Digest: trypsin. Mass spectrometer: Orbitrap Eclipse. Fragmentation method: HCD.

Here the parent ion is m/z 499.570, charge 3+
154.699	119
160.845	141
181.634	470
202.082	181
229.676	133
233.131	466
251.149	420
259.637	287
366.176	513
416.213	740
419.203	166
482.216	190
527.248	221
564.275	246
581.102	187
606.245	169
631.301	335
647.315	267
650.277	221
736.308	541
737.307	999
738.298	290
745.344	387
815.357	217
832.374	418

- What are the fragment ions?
  416.213: y4, 631.301: y6, 745.344: y7, 832.374: y8, 251.149: b2, 366.176: b3, 564.275: b5, 527.248: y5-NH3, 815.357: y8-NH3, 647.315: b6-H2O, 202.082: int. SN

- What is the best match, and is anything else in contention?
  IHDPTTSNSQGPDK
Confidence: 99%

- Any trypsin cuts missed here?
  None.